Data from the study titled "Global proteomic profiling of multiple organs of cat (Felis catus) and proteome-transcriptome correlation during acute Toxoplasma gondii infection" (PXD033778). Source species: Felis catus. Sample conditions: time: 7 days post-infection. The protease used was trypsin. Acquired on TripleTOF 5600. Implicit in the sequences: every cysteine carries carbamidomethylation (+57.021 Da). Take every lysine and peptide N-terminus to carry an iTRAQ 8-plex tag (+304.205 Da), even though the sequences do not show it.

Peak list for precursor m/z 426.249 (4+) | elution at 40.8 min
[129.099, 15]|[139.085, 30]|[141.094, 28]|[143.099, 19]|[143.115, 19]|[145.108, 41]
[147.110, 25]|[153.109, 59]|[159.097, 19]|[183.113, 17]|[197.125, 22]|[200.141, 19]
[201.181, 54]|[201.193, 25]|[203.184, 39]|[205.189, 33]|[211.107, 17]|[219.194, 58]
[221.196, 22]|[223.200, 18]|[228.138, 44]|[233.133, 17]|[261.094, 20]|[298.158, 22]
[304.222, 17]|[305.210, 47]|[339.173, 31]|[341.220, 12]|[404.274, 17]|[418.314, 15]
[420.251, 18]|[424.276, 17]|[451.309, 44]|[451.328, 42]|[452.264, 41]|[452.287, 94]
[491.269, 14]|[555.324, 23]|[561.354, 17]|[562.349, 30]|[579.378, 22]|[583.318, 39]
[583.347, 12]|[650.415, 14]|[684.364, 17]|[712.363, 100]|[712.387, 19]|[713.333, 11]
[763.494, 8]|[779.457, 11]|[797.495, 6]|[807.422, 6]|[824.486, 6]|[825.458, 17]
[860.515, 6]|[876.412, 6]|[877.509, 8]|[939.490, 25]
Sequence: FMELNLAQK
Estimated confidence: 99%
Next best: none
Modifications: only the fixed ones; Theoretical neutral mass: 1700.9745 Da; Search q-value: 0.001; Protein match: Prefoldin subunit 3 (VBP1, A0ABI7VUC2); Residues: 62-70; Neutral mass: 1700.967 Da; Order taken from the database: Q8-K9
Peaks accounted for:
| m/z | ion |
|---|---|
| 305.210 | tag ion |
| 341.220 | internal LNL |
| 452.287 | b1 |
| 555.324 | a2 |
| 562.349 | y2-NH3 |
| 579.378 | y2 |
| 583.318 | b2 |
| 650.415 | y3 |
| 684.364 | a3 |
| 712.363 | b3 |
| 763.494 | y4 |
| 807.422 | b4-H2O |
| 825.458 | b4 |
| 860.515 | y5-NH3 |
| 939.490 | b5 |